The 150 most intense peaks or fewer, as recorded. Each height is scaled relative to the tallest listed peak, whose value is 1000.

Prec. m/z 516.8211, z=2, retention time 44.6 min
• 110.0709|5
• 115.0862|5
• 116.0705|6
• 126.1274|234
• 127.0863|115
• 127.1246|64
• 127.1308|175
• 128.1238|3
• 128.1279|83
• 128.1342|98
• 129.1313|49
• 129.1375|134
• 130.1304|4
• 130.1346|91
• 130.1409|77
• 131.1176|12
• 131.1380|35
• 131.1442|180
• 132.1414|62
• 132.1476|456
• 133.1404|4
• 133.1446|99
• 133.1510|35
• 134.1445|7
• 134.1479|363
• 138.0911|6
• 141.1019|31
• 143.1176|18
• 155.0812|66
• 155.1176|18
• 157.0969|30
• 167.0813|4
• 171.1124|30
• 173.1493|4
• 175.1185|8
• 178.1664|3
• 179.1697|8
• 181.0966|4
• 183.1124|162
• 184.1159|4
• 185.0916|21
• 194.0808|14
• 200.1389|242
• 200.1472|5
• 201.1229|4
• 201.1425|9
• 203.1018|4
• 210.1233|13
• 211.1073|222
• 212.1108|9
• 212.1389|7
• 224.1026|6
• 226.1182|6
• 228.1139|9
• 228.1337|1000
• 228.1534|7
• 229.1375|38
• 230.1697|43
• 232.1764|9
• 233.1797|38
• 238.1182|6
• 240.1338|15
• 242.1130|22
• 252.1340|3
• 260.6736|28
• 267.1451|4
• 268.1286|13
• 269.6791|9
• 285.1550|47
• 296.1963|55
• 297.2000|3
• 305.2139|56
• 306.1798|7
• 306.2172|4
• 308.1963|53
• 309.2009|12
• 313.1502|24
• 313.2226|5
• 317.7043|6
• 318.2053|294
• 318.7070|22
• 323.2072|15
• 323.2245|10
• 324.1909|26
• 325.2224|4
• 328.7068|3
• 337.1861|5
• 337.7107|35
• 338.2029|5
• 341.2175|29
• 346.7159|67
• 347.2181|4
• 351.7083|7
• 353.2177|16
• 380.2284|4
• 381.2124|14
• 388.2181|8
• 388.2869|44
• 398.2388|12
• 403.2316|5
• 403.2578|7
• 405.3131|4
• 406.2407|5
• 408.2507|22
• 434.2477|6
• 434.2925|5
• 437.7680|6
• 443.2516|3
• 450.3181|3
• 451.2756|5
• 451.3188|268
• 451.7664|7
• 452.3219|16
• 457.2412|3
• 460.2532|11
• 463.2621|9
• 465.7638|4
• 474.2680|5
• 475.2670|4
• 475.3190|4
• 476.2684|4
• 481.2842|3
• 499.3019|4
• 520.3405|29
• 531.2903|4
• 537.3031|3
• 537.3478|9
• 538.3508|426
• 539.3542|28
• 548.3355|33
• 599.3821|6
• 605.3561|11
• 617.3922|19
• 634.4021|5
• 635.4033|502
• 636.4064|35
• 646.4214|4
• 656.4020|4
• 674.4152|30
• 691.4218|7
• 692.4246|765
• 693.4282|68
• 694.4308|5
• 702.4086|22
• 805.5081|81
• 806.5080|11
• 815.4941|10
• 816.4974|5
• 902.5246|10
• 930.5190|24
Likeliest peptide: LNIGPSK[+304.2071] [secure]
Calculated monoisotopic mass: 1031.6300 Da | Precursor mass error: -2.3 ppm | Matched intensity: 84% | Cleavages seen: 5 of 6 | Protein match: Collagen alpha-3(VI) chain (COL6A3, P12111) | Residues: 1466-1472 | Species: Homo sapiens
Annotated peaks: 451.3188 y1; 538.3508 y2; 635.4033 y3; 692.4246 y4; 346.7159 y4^2; 805.5081 y5; 403.2578 y5^2; 228.1337 b2; 341.2175 b3; 398.2388 b4; 434.2925 y1-NH3; 520.3405 y2-H2O; 617.3922 y3-H2O; 674.4152 y4-H2O; 337.7107 y4-H2O^2; 338.2029 y4-NH3^2; 902.5246 y6-NH3; 451.2756 y6-H2O^2; 451.7664 y6-NH3^2; 210.1233 b2-H2O; 211.1073 b2-NH3; 323.2072 b3-H2O; 324.1909 b3-NH3; 380.2284 b4-H2O; 381.2124 b4-NH3; 200.1389 a2; 313.2226 a3; 127.0863 internal GP-CO; 143.1176 internal IG-CO; 155.0812 internal GP; 157.0969 internal PS-CO; 167.0813 internal PS-H2O; 171.1124 internal IG; 185.0916 internal PS; 224.1026 internal GPS-H2O; 242.1130 internal GPS; 285.1550 internal NIG; 305.2139 cleaved tag; 126.1274 reporter; 127.1246 reporter; 127.1308 reporter; 128.1238 reporter; 128.1279 reporter; 128.1342 reporter; 129.1313 reporter; 129.1375 reporter; 130.1304 reporter; 130.1346 reporter; 130.1409 reporter; 131.1380 reporter; 131.1442 reporter; 132.1414 reporter; 132.1476 reporter; 133.1404 reporter; 133.1446 reporter; 133.1510 reporter; 134.1445 reporter; 134.1479 reporter; 201.1425 a2 M+1; 212.1108 b2-NH3 M+1; 229.1375 b2 M+1; 306.2172 cleaved tag M+1; 347.2181 y4^2 M+1; 452.3219 y1 M+1; 539.3542 y2 M+1; 636.4064 y3 M+1; 693.4282 y4 M+1; 694.4308 y4 M+2; 806.5080 y5 M+1

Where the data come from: Material from Homo sapiens was analysed. The enzyme used for digestion was trypsin. Peptides were fragmented with HCD and the spectra were recorded on Orbitrap Exploris 480.